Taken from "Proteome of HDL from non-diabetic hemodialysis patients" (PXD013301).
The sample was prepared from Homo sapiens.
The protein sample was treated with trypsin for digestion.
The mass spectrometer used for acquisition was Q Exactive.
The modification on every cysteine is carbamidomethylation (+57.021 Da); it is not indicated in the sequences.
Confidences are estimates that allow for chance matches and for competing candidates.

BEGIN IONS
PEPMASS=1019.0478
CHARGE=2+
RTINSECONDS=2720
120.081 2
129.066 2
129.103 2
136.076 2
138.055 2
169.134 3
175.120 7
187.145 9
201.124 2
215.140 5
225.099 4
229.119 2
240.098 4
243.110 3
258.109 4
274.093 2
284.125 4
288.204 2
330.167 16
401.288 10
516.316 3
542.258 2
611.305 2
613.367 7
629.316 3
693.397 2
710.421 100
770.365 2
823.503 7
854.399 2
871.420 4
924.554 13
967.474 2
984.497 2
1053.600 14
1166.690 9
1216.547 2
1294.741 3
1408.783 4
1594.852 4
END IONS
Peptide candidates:
1. TLDLGENQLETLPPDLLR | secure
PTMs: none | Calculated monoisotopic mass: 2036.0790 Da | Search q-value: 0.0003 | Protein: Leucine-rich alpha-2-glycoprotein (LRG1, P02750) | Residues: 192-209 | Residues the ladder does not order: T1-L2, G5-E6
Assigned peaks: 175.120 -> y1; 187.145 -> a2; 201.124 -> int(LD-CO); 215.140 -> b2; 229.119 -> int(LD); 243.110 -> int(NQ); 288.204 -> y2; 330.167 -> b3; 401.288 -> y3; 516.316 -> y4; 611.305 -> b6-H2O; 613.367 -> y5; 629.316 -> b6; 693.397 -> y6-NH3; 710.421 -> y6; 823.503 -> y7; 854.399 -> b8-NH3; 871.420 -> b8; 924.554 -> y8; 967.474 -> b9-NH3; 984.497 -> b9; 1053.600 -> y9; 1166.690 -> y10; 1294.741 -> y11; 1408.783 -> y12; 1594.852 -> y14